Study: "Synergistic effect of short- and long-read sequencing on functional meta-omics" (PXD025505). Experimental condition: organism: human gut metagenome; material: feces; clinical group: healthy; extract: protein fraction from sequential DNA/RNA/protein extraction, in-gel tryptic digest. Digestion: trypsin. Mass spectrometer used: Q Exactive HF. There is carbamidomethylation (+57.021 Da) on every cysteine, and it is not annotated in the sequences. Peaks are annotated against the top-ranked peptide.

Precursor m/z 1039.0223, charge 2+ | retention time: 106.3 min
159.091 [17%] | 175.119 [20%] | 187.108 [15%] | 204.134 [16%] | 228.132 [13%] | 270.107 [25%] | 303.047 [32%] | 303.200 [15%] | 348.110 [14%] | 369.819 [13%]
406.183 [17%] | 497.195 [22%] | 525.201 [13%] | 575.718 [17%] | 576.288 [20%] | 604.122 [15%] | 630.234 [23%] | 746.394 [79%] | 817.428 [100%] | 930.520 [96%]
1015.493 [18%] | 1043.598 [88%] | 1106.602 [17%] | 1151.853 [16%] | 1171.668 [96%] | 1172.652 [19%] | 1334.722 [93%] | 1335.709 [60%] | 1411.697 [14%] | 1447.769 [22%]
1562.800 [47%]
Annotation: {"175.119": "y1 +R", "406.183": "y3 +AC", "576.288": "y5 +AV", "746.394": "y7 +GL", "817.428": "y8 +A", "930.520": "y9 +I", "1043.598": "y10 +L", "1171.668": "y11 +Q", "1334.722": "y12 +Y", "630.234": "b7", "497.195": "b6-H2O", "270.107": "PDG internal"}
Best candidate: SPDGSADLYQLIAGLAVACR (50%); or SPDGSADLYQLLAGLAVACR (50%)
The sequence fits with Ile and with Leu.
Observed mass: 2076.030 Da